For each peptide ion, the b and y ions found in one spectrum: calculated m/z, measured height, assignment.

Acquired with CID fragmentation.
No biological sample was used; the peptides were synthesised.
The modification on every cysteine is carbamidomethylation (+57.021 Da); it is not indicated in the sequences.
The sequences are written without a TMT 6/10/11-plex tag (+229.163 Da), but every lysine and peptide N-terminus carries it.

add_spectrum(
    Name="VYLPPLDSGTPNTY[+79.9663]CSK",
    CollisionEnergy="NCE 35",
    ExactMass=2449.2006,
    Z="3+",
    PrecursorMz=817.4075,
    peakList=[(329.239, 30, "b1"), (376.276, 190, "y1"), (433.688, 20, "y4++"), (463.308, 70, "y2"), (484.212, 20, "y5++"), (492.302, 40, "b2"), (541.233, 20, "y6++"), (589.759, 1000, "y7++"), (605.386, 360, "b3"), (623.338, 170, "y3"), (640.283, 100, "y8++"), (668.794, 80, "y9++"), (702.439, 70, "b4"), (712.310, 160, "y10++"), (769.823, 90, "y11++"), (799.492, 360, "b5"), (826.365, 10, "y12++"), (866.368, 100, "y4"), (874.892, 20, "y13++"), (912.576, 100, "b6"), (923.418, 160, "y14++"), (967.416, 120, "y5"), (979.960, 20, "y15++"), (1027.603, 260, "b7"), (1061.492, 20, "y16++"), (1081.459, 210, "y6"), (1114.635, 140, "b8"), (1171.656, 50, "b9"), (1178.511, 120, "y7"), (1272.704, 420, "b10")]
)

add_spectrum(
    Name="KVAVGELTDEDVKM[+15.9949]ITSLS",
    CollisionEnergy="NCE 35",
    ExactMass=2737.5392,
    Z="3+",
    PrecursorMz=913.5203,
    peakList=[(343.752, 33, "b2++"), (379.270, 100, "b3++"), (407.214, 17, "y4"), (428.805, 83, "b4++"), (457.315, 83, "b5++"), (512.799, 33, "y7++"), (520.298, 33, "y5"), (521.837, 233, "b6++"), (562.333, 17, "y8++"), (578.379, 217, "b7++"), (587.428, 150, "b1"), (619.847, 50, "y9++"), (628.903, 167, "b8++"), (667.333, 150, "y6"), (684.368, 50, "y10++"), (686.497, 750, "b2"), (741.882, 83, "y11++"), (750.937, 267, "b10++"), (757.534, 267, "b3"), (792.405, 117, "y12++"), (808.451, 1000, "b11++"), (848.947, 150, "y13++"), (856.602, 117, "b4"), (857.985, 600, "b12++"), (991.514, 50, "y16++"), (1024.591, 200, "y7"), (1036.614, 567, "b13++"), (1042.666, 83, "b6"), (1076.566, 33, "y18++"), (1110.132, 217, "b14++"), (1123.659, 133, "y8"), (1155.750, 100, "b7"), (1166.674, 367, "b15++"), (1217.198, 167, "b16++"), (1238.686, 100, "y9"), (1256.798, 67, "b8"), (1260.714, 83, "b17++"), (1367.729, 100, "y10"), (1371.825, 33, "b9"), (1482.756, 67, "y11"), (1500.867, 17, "b10"), (1583.804, 67, "y12"), (1615.894, 50, "b11")]
)

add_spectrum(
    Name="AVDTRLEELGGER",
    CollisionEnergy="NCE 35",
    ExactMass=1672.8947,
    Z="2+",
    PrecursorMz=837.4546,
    peakList=[(301.207, 86, "b1"), (400.276, 99, "b2"), (418.204, 49, "y4"), (443.271, 25, "b6++"), (507.793, 12, "b7++"), (515.303, 1000, "b3"), (531.289, 370, "y5"), (572.314, 49, "b8++"), (580.307, 914, "y10++"), (616.350, 25, "b4"), (628.856, 86, "b9++"), (637.820, 49, "y11++"), (657.367, 12, "b10++"), (660.331, 247, "y6"), (685.878, 37, "b11++"), (687.355, 25, "y12++"), (750.399, 271, "b12++"), (772.451, 74, "b5"), (789.374, 74, "y7"), (885.536, 37, "b6"), (902.458, 148, "y8"), (1014.578, 222, "b7"), (1058.559, 12, "y9"), (1143.621, 370, "b8"), (1159.607, 494, "y10"), (1256.705, 25, "b9"), (1274.634, 25, "y11"), (1313.726, 25, "b10"), (1370.748, 12, "b11"), (1499.790, 173, "b12")]
)

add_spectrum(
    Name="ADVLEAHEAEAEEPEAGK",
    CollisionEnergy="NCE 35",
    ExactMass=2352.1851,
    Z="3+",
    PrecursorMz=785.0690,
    peakList=[(301.207, 20, "b1"), (365.718, 30, "y5++"), (376.276, 80, "y1"), (416.234, 20, "b2"), (433.297, 80, "y2"), (483.266, 40, "b7++"), (494.761, 30, "y7++"), (504.334, 60, "y3"), (515.303, 20, "b3"), (530.280, 10, "y8++"), (547.788, 130, "b8++"), (583.306, 150, "b9++"), (628.387, 10, "b4"), (630.319, 10, "y10++"), (633.377, 40, "y4"), (647.827, 260, "b10++"), (683.346, 290, "b11++"), (694.841, 20, "y11++"), (730.430, 560, "y5"), (747.867, 420, "b12++"), (757.429, 150, "b5"), (763.370, 340, "y12++"), (798.889, 50, "y13++"), (812.389, 1000, "b13++"), (828.466, 50, "b6"), (859.472, 110, "y6"), (860.915, 70, "b14++"), (925.436, 80, "b15++"), (960.955, 80, "b16++"), (965.525, 30, "b7"), (969.486, 20, "y16++"), (988.515, 80, "y7"), (989.466, 120, "b17++"), (1027.000, 10, "y17++"), (1059.552, 60, "y8"), (1094.568, 10, "b8"), (1188.595, 30, "y9"), (1259.632, 20, "y10")]
)

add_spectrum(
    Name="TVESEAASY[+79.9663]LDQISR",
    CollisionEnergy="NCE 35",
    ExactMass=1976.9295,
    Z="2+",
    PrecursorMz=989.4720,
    peakList=[(331.218, 150, "b1"), (375.235, 70, "y3"), (430.286, 200, "b2"), (487.721, 30, "y7++"), (503.294, 1000, "y4"), (531.237, 80, "y8++"), (559.329, 570, "b3"), (602.274, 20, "y10++"), (618.321, 160, "y5"), (646.361, 190, "b4"), (731.405, 120, "y6"), (774.833, 40, "y13++"), (775.404, 660, "b5"), (846.441, 520, "b6"), (917.478, 530, "b7"), (974.434, 100, "y7"), (1004.510, 140, "b8"), (1061.466, 320, "y8"), (1132.503, 430, "y9"), (1203.541, 570, "y10"), (1247.539, 80, "b9"), (1332.583, 60, "y11"), (1360.624, 140, "b10"), (1419.615, 470, "y12"), (1475.650, 850, "b11"), (1548.658, 100, "y13"), (1603.709, 110, "b12"), (1647.726, 140, "y14"), (1716.793, 110, "b13"), (1803.825, 50, "b14")]
)

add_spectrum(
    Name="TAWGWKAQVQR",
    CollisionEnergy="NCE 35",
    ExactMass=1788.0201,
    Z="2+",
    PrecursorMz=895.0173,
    peakList=[(301.174, 20, "y5++"), (303.178, 140, "y2"), (331.218, 290, "b1"), (402.255, 630, "b2"), (479.803, 30, "y6++"), (530.305, 170, "y4"), (572.843, 60, "y7++"), (588.334, 450, "b3"), (594.850, 130, "b6++"), (601.342, 630, "y5"), (630.369, 90, "b7++"), (645.356, 360, "b4"), (694.393, 440, "y9++"), (729.912, 520, "y10++"), (743.932, 480, "b9++"), (807.961, 1000, "b10++"), (831.435, 310, "b5"), (958.600, 400, "y6"), (1144.679, 270, "y7"), (1188.693, 340, "b6"), (1201.700, 980, "y8"), (1259.730, 260, "b7"), (1387.789, 1000, "b8"), (1458.817, 560, "y10"), (1486.857, 260, "b9"), (1614.916, 670, "b10")]
)